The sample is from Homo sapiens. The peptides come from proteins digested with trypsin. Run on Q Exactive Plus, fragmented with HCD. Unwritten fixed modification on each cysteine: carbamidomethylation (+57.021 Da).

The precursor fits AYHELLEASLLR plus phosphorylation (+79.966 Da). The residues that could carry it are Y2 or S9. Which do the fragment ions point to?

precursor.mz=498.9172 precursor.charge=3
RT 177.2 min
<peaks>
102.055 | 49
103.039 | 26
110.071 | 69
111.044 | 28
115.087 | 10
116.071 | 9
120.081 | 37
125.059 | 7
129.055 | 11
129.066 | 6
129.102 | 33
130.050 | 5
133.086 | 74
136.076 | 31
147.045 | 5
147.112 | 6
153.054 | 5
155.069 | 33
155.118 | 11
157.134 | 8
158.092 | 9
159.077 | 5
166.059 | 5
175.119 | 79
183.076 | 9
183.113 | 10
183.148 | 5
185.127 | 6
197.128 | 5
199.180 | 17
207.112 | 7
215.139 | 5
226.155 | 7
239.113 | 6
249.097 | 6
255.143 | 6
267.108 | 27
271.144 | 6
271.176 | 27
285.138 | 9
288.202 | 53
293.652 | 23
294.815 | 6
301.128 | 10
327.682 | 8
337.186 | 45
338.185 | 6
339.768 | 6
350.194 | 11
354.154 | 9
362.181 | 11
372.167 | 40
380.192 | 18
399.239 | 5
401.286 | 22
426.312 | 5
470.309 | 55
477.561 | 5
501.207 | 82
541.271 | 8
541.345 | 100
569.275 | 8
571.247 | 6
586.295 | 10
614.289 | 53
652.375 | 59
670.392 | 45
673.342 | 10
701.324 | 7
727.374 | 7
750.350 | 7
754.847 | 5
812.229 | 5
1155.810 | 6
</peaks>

Site: S9. Peptide: AYHELLEAS(ph)LLR. When tested against b3+ at 372.167, b4+ at 501.207 and b5+ at 614.289, the placement at S9 holds and the placement at Y2 does not.

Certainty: 0.99
Assignments:
175.119,y1+
288.202,y2+
401.286,y3+
372.167,b3+
501.207,b4+
614.289,b5+
727.374,b6+
158.092,y1-NH3+
271.176,y2-NH3+
470.309,y4-H3PO4+
541.345,y5-H3PO4+
670.392,y6-H3PO4+
750.350,y6-H2O+
354.154,b3-H2O+
207.112,a2+
586.295,a5+
239.113,HE-CO internal
249.097,HE-H2O internal
267.108,HE internal
301.128,YH internal
362.181,HEL-H2O internal
380.192,HEL internal
102.055,imm(E)
110.071,imm(H)
136.076,imm(Y)